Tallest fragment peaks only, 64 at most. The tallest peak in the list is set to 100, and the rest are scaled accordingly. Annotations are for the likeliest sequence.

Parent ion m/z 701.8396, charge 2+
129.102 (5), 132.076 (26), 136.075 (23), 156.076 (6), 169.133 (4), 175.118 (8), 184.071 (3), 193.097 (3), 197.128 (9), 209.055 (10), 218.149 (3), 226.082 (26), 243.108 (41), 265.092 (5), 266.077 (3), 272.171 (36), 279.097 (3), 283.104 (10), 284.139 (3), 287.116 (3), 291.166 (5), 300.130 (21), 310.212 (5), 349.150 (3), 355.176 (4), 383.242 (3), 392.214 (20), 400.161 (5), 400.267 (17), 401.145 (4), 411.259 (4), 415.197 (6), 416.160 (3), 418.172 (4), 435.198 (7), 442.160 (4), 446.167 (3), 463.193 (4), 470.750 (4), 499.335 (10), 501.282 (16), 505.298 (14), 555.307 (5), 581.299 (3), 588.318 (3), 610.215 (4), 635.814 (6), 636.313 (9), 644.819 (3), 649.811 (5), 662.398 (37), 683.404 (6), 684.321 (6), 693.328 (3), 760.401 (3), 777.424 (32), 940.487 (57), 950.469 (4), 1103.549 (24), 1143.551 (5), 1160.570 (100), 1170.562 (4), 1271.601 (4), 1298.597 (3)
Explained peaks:
y1: 175.118
y2: 272.171
y3: 400.267
y4: 499.335
y5: 662.398
y6: 777.424
y7: 940.487
y7^2+: 470.750
y8: 1103.549
y9: 1160.570
y10^2+: 644.819
b2: 243.108
b3: 300.130
b4: 463.193
y3-NH3: 383.242
y6-NH3: 760.401
y9-NH3: 1143.551
y10-NH3: 1271.601
y10-H2O^2+: 635.814
b2-NH3: 226.082
b3-NH3: 283.104
b4-NH3: 446.167
a4: 435.198
precursor-NH3^2+: 693.328
internal YD: 279.097
internal QGY: 349.150
internal YYD: 442.160
Imm-Y: 136.075
y10-H2O^2+ iso1: 636.313
Peptide candidates:
- NQGYYDYVKPR (high)
Chemical formula: C64H91N17O19 | Calculated monoisotopic mass: 1401.6677 Da | Mass error: -2.2 ppm | Explained intensity: 70% | Cleavages seen: 10 of 10 | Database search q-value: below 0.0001 | Species: Homo sapiens | Neutral mass: 1401.665 Da | Order not shown by the fragments: none

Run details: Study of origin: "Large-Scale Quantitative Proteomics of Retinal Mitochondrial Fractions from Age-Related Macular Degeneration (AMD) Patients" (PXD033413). The sample derives from Homo sapiens. Experimental condition: material: retinal pigment epithelium, organelle-enriched fraction; clinical group: early AMD (Minnesota Grading System stage 2). The proteins were cleaved with trypsin. For these measurements the instrument was Orbitrap Fusion Lumos.